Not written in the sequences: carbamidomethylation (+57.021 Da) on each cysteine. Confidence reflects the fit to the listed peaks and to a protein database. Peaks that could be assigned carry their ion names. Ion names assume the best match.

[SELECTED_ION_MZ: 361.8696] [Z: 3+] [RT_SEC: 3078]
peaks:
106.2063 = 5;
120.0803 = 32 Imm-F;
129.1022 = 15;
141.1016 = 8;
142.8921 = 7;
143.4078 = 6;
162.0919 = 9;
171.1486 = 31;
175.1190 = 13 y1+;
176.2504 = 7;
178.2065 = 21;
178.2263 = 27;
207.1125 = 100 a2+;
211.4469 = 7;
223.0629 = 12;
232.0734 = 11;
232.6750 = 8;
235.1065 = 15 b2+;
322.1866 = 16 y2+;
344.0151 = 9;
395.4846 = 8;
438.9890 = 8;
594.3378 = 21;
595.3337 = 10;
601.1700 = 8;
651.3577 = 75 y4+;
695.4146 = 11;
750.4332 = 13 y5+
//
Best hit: SFVVSK[GG]FR
Match probability: 0.99
Mods: a diglycine remnant of ubiquitin on K6 | Elemental formula: C50H78N14O13 | Calculated monoisotopic mass: 1082.5873 Da | Mass error: -0.3 ppm | Intensity explained: 51% | Cleavages seen: 5 of 7 | Taxon: Homo sapiens | Order not fixed by the main ion series: S1-F2, S5-K6

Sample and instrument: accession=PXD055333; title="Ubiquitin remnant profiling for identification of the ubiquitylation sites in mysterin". Species sampled: Homo sapiens. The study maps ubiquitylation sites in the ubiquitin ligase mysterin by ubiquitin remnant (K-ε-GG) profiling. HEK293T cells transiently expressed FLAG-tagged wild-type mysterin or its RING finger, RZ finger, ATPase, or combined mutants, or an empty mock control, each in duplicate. The sample: strain: HEK293T; material: cells; extract: K-ε-GG ubiquitin remnant peptide enrichment. The digesting enzyme was trypsin. How were the spectra acquired? On Orbitrap Fusion Lumos, using HCD.